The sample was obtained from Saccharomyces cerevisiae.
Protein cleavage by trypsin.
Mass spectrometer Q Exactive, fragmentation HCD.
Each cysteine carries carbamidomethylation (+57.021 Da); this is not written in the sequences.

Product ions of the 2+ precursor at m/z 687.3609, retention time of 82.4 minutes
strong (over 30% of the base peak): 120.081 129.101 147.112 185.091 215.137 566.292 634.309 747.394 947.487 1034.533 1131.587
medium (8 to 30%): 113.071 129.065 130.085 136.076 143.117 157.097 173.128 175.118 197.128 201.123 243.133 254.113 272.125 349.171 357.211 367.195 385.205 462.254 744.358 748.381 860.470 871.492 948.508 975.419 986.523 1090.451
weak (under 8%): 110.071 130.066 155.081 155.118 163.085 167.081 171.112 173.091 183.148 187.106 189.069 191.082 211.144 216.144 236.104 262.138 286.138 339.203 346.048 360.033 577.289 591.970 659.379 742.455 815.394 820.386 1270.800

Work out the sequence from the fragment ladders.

Precursor m/z 687.3609 at 2+ works out to 1372.707 Da neutral mass.

Take water plus a proton (19.018) as the start and read the y series from the C-terminus:
y1 147.112: +128.094 = K
y2 262.138: +115.026 = D
y3 349.171: +87.033 = S
y4 462.254: +113.083 = L/I
y5 577.289: +115.035 = D
y6 634.309: +57.020 = G
y7 747.394: +113.085 = L/I
y8 860.470: +113.076 = L/I
y9 947.487: +87.017 = S
y10 1034.533: +87.046 = S
y11 1131.587: +97.054 = P
MH+ - last y ion: 242.13 = a gap consistent with E + L/I, or K + N

That gives [gap 242.13]PSSLLGDLSDK; these steps do not settle the rest. Read L as L or I.

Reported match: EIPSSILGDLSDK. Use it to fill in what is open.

242.13: EI, 242.127 by calculation
Peptide mass: 1372.709 Da (calculated).

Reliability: 0.99
Explained peaks: y1-H2O (129.10); y1-NH3 (130.09); internal LG-CO (143.12); y1 (147.11); internal PS-CO (157.10); internal PS-H2O (167.08); internal LG (171.11); internal SI-CO (173.13); internal IP-CO (183.15); internal PS (185.09); internal SI (201.12); internal IP (211.14); a2 (215.14); b2 (243.13); internal PSS-H2O (254.11); y2 (262.14); internal PSS (272.13); internal LGD (286.14); y3 (349.17); internal IPSS (385.21); y4 (462.25); y11++ (566.29); y5 (577.29); y6 (634.31); y7 (747.39); y8 (860.47); y9 (947.49); y10 (1034.53); y11 (1131.59)